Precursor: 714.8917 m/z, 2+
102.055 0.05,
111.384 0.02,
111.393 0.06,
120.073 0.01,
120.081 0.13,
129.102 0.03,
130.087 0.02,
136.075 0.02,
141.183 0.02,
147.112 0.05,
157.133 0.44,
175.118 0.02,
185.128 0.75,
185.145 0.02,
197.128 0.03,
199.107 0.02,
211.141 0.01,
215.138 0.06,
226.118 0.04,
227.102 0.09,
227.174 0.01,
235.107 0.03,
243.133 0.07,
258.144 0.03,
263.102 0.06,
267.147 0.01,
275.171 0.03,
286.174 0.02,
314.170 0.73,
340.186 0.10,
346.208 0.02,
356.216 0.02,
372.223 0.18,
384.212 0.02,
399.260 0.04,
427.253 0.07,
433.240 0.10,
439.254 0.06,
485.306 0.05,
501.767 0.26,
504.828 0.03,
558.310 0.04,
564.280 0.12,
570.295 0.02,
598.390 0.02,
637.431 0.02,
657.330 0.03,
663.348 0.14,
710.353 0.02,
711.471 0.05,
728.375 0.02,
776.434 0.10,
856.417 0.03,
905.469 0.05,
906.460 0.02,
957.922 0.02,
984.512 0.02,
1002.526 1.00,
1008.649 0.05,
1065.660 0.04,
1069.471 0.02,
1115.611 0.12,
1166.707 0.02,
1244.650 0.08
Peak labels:
102.06: immonium E
129.10: y1-H2O
130.09: y1-NH3
147.11: y1
157.13: a2
185.13: b2
199.11: PE-CO internal
215.14: LE-CO internal
227.10: PE internal
243.13: LE internal
258.14: y2-NH3
275.17: y2
286.17: a3
314.17: b3
340.19: ELP internal
346.21: y3
356.22: LEL internal
399.26: a4
427.25: b4
433.24: y4
439.25: PEIV internal
501.77: y9 2+
558.31: y10 2+
564.28: y5
570.30: PEIVM internal
657.33: PEIVMS internal
663.35: y6
776.43: y7
905.47: y8
984.51: y9-H2O
1002.53: y9
1115.61: y10
1244.65: y11
Suggested sequence: ALELPEIVMSAQK, 99%
Modifications: none
Elemental formula: C63H109N15O20S
Calculated monoisotopic mass: 1427.7694 Da
Precursor mass error: -0.4 ppm
Share of listed intensity explained: 81%
Backbone bonds with an ion: 11 of 12
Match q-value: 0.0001
Residues whose order the peaks leave open: A1-L2

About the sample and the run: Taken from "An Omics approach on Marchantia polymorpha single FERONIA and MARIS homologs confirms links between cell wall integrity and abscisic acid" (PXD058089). Species of origin: Marchantia polymorpha. Sample conditions: run type: fraction series; material: thallus with rhizoids; pooled conditions: Tak-1, Tak-2, Mpfer-1, Mpmri-1; extract: strong cation exchange fractionation; fraction: SCX fraction 6. Protein digestion was performed with trypsin. How were the spectra acquired? On Q Exactive Plus, using HCD.